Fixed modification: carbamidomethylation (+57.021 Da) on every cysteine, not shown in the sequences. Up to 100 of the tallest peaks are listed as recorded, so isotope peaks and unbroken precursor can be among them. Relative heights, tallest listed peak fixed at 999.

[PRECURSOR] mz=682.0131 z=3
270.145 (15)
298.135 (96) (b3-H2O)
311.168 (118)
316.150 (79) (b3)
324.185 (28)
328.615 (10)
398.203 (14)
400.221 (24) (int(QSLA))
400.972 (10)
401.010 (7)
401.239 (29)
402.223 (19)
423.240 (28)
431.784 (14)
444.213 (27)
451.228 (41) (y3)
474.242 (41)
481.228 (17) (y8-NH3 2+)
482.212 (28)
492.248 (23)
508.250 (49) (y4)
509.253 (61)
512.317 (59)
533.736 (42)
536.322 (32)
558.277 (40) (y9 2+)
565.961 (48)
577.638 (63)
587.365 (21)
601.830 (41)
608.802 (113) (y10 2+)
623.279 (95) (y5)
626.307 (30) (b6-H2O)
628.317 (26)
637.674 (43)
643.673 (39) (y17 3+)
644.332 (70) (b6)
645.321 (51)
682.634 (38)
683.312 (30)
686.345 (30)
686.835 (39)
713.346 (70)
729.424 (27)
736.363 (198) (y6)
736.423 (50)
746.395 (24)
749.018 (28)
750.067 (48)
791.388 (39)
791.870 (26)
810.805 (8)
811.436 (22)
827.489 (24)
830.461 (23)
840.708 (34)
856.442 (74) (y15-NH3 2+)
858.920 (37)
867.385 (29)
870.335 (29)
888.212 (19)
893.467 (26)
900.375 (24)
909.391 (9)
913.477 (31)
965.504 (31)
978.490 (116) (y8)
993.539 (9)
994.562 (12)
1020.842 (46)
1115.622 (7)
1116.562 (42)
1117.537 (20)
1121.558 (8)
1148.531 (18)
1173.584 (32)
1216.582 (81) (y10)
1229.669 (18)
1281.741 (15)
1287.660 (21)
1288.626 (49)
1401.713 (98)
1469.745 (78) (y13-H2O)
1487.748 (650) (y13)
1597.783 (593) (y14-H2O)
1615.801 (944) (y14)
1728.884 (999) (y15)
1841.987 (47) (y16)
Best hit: DSLIQSLATHLELDGFER 0.99
Modified residues: none | Chemical formula: C89H142N24O31 | Calculated monoisotopic mass: 2043.0273 Da | Error: -4.8 ppm | Source protein: DNA repair protein RAD50 (Rad50, P70388) | Residues: 368-385 | Species: Mus musculus | Measured neutral mass: 2043.017 Da

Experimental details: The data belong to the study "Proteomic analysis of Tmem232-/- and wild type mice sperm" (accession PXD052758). The sample was prepared from Mus musculus. Recorded for this sample: material: sperm from caudal epididymis; time: 8 weeks old; multiplexed genotypes: Tmem232 knockout and wild type. The protease used was trypsin. Instrument of acquisition: timsTOF Pro. The software merged each recognised isotope cluster into one peak at charge 1.